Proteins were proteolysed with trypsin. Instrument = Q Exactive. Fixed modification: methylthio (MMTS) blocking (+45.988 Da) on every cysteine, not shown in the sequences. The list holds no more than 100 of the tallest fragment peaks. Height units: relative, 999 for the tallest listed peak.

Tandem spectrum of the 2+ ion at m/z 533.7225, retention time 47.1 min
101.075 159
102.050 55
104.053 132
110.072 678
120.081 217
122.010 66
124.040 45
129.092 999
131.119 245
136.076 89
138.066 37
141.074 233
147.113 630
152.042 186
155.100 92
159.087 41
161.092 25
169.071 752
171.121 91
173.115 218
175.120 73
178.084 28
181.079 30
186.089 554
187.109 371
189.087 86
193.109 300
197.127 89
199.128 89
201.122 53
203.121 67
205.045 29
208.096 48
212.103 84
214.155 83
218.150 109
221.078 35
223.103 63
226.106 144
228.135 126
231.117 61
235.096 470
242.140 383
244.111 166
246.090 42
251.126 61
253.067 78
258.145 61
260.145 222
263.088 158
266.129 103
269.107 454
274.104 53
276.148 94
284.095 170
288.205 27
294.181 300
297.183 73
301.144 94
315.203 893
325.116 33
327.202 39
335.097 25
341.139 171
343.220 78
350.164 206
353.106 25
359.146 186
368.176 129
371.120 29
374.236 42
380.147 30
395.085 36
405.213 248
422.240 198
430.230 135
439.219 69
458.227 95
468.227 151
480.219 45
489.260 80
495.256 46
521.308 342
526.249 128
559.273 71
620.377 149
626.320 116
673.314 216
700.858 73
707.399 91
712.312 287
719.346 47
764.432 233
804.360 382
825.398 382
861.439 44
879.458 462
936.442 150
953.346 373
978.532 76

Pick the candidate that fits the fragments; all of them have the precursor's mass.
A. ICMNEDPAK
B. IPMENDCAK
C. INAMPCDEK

Candidate A: ICMNEDPAK.

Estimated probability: 0.99
Annotation:
y1 147.11
y2 218.15
y3 315.20
y4 430.23
y5 559.27
y6 673.31
y7 804.36
y8 953.35
b2 263.09
y2-NH3 201.12
a2 235.10
int. CMN 395.09
immonium M 104.05